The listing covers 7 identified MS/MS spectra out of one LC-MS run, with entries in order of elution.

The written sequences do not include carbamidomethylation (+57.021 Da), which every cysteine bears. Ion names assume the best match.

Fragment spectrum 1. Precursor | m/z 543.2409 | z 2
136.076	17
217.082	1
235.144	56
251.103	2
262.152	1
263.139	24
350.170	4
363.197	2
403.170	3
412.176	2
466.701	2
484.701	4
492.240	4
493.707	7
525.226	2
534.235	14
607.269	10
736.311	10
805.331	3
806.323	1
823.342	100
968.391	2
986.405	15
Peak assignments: y2 (262.152); y3 (363.197); y4 (492.240); y5 (607.269); y6 (736.311); y7 (823.342); y7 2+ (412.176); y8 (986.405); y8 2+ (493.707); b2 (263.139); b3 (350.170); y7-H2O (805.331); y7-H2O 2+ (403.170); y8-H2O (968.391); y8-H2O 2+ (484.701); b7-H2O (806.323); a2 (235.144); precursor-H2O 2+ (534.235); internal SE (217.082); internal YS (251.103); immonium Y (136.076)
Ranked matches: {"VYSEDETSR": "99%"}
Modifications: none
Observed mass: 1084.467 Da
Order taken from the database: S8-R9

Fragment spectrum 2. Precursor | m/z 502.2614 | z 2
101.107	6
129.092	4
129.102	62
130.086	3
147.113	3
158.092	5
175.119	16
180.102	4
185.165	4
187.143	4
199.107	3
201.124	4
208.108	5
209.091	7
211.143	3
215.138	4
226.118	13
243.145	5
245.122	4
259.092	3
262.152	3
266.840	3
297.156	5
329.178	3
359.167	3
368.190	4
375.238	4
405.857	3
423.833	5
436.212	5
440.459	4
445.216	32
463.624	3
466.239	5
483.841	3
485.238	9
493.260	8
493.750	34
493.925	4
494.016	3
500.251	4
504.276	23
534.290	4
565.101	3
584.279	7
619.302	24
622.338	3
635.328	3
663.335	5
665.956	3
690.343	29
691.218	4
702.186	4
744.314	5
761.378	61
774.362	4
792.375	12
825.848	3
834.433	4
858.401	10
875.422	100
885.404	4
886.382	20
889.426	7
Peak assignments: y1 (175.119); y2 (262.152); y3 (375.238); y4 (504.276); y5 (619.302); y6 (690.343); y7 (761.378); y8 (875.422); b2 (243.145); b5 (500.251); y1-NH3 (158.092); y2-NH3 (245.122); y8-NH3 (858.401); b2-NH3 (226.118); b3-NH3 (297.156); b4-NH3 (368.190); a1 (101.107); precursor-H2O 2+ (493.260); precursor-NH3 2+ (493.750); internal IS (201.124)
Ranked matches: {"KNAADEISR": "99%"}
Modifications: none
Observed mass: 1002.508 Da
Order taken from the database: none

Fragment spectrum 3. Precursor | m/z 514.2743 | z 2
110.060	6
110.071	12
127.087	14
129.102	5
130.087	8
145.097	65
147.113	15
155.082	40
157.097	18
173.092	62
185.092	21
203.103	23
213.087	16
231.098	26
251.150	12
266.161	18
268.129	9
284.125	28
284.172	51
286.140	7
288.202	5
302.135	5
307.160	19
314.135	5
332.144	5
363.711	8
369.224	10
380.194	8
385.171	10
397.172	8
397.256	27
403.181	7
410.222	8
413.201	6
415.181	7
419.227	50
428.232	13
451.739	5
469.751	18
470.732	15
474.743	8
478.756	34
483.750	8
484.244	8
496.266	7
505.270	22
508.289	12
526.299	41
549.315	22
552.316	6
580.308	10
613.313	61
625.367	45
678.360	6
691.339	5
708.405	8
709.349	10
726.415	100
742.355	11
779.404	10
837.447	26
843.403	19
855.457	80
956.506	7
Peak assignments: y1 (147.113); y2 (284.172); y3 (397.256); y4 (526.299); y5 (625.367); y6 (726.415); y6 2+ (363.711); y7 (855.457); y7 2+ (428.232); y8 (956.506); y8 2+ (478.756); b2 (173.092); b3 (302.135); b4 (403.181); y1-H2O (129.102); y1-NH3 (130.087); y2-H2O (266.161); y4-H2O (508.289); y6-H2O (708.405); y7-H2O (837.447); y7-H2O 2+ (419.227); y8-H2O 2+ (469.751); b2-H2O (155.082); b3-H2O (284.125); b4-H2O (385.171); b5-H2O (484.244); a2 (145.097); precursor-H2O 2+ (505.270); internal TE-CO (203.103); internal TE-H2O (213.087); internal TE (231.098); internal LH (251.150); internal TET-H2O (314.135); internal TET (332.144); internal ELH (380.194); immonium H (110.071)
Ranked matches: {"ATETVELHK": "99%"}
Modifications: none
Observed mass: 1026.534 Da
Order taken from the database: none

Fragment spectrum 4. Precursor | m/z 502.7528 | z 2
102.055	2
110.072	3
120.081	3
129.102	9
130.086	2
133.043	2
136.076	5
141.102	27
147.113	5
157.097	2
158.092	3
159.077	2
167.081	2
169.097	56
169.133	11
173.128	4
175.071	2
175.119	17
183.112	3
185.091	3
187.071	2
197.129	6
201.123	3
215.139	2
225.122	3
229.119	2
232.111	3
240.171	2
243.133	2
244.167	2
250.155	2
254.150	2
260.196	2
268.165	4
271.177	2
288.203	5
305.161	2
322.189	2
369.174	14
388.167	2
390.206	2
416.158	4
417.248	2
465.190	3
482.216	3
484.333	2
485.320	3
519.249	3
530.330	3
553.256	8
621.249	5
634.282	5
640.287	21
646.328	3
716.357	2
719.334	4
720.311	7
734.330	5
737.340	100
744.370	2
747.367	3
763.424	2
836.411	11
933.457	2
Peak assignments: y1 (175.119); y2 (322.189); y3 (482.216); y4 (553.256); y5 (640.287); y6 (737.340); y6 2+ (369.174); y7 (836.411); y8 (933.457); b2 (169.097); b3 (268.165); y1-NH3 (158.092); y2-NH3 (305.161); y3-NH3 (465.190); y6-H2O (719.334); y6-NH3 (720.311); b3-H2O (250.155); a2 (141.102); a3 (240.171); internal PS-CO (157.097); internal SA (159.077); internal PS-H2O (167.081); internal PV-CO (169.133); internal PS (185.091); internal PV (197.129); internal PSAC (416.158); immonium F (120.081); immonium C(cam) (133.043)
Ranked matches: {"APVPSACFR": "99%"}
Modifications: only the fixed ones
Observed mass: 1003.491 Da
Order taken from the database: none

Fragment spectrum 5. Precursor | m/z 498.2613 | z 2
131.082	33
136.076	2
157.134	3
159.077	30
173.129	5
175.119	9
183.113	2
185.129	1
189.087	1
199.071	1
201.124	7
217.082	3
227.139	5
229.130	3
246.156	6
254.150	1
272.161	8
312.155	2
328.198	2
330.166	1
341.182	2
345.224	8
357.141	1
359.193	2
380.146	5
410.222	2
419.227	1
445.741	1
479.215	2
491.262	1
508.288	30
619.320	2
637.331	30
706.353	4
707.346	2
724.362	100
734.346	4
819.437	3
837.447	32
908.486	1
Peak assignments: y1 (175.119); y2 (246.156); y3 (345.224); y4 (508.288); y5 (637.331); y6 (724.362); y7 (837.447); y7 2+ (419.227); y8 (908.486); b2 (159.077); b3 (272.161); b4 (359.193); y2-NH3 (229.130); y3-NH3 (328.198); y4-NH3 (491.262); y5-H2O (619.320); y6-H2O (706.353); y7-H2O (819.437); y7-H2O 2+ (410.222); y8-H2O 2+ (445.741); b3-H2O (254.150); b4-H2O (341.182); a2 (131.082); internal AL-CO (157.134); internal LS-CO (173.129); internal LS-H2O (183.113); internal AL (185.129); internal SE-CO (189.087); internal SE-H2O (199.071); internal LS (201.124); internal SE (217.082); internal LSE-H2O (312.155); internal LSE (330.166); internal SEY (380.146); internal SEYV (479.215); immonium Y (136.076)
Ranked matches: {"SALSEYVAR": "99%"}
Modifications: none
Observed mass: 994.508 Da
Order taken from the database: none

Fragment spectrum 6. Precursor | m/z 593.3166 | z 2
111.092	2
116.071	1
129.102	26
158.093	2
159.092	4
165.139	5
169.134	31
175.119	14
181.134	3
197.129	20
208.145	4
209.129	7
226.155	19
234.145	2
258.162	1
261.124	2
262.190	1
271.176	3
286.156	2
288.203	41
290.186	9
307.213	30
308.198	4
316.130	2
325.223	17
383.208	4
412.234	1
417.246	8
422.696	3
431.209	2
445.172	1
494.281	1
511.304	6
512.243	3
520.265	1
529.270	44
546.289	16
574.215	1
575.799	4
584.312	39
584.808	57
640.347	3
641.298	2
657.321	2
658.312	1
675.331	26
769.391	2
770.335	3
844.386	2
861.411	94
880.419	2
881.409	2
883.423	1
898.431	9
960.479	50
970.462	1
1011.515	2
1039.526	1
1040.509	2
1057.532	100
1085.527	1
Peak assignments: y1 (175.119); y2 (288.203); y3 (417.246); y4 (546.289); y5 (675.331); y6 (861.411); y6 2+ (431.209); y7 (960.479); y8 (1057.532); y8 2+ (529.270); b2 (226.155); b3 (325.223); b4 (511.304); b5 (640.347); b6 (769.391); b7 (898.431); b8 (1011.515); y1-NH3 (158.093); y2-NH3 (271.176); y5-H2O (657.321); y6-NH3 (844.386); y6-NH3 2+ (422.696); y8-H2O (1039.526); y8-NH3 (1040.509); y8-H2O 2+ (520.265); b2-H2O (208.145); b2-NH3 (209.129); b3-H2O (307.213); b3-NH3 (308.198); b4-NH3 (494.281); b7-H2O (880.419); b7-NH3 (881.409); precursor-H2O 2+ (584.312); precursor-NH3 2+ (584.808); internal PV-CO (169.134); internal PV (197.129); internal VW-CO (258.162); internal VW (286.156); internal WE (316.130); internal PVW (383.208); internal WEE (445.172); internal WEEE (574.215); internal PVWEE (641.298); internal PVWEEE (770.335); immonium W (159.092)
Ranked matches: {"KPVWEEELR": "99%"}
Modifications: none
Observed mass: 1184.619 Da
Order taken from the database: none

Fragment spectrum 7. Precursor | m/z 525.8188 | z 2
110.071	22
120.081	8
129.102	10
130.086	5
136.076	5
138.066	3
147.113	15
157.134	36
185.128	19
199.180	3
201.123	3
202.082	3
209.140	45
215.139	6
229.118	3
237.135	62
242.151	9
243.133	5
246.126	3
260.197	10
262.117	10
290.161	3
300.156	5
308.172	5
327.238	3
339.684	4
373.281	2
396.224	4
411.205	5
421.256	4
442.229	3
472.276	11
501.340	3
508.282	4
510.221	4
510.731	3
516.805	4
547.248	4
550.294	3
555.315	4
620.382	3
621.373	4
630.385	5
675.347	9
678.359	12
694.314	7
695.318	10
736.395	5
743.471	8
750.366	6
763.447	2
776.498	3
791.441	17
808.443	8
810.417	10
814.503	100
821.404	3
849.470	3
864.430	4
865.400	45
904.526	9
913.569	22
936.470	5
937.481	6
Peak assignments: y1 (147.113); y2 (260.197); y3 (373.281); y4 (501.340); y5 (630.385); y6 (743.471); y7 (814.503); y8 (913.569); b2 (237.135); b3 (308.172); b4 (421.256); b5 (550.294); b6 (678.359); b6 2+ (339.684); b7 (791.441); b7 2+ (396.224); b8 (904.526); y1-H2O (129.102); y1-NH3 (130.086); b3-H2O (290.161); a2 (209.140); a7 (763.447); internal AI-CO (157.134); internal AI (185.128); internal IE-CO (215.139); internal QL (242.151); internal IE (243.133); internal AIEQ (442.229); immonium H (110.071)
Ranked matches: {"HVAIEQLLK": "99%"}
Modifications: none
Observed mass: 1049.623 Da
Order taken from the database: none

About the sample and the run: Sample details: run type: standard. Fragmentation was carried out by HCD. Sample: chemically synthesised peptides.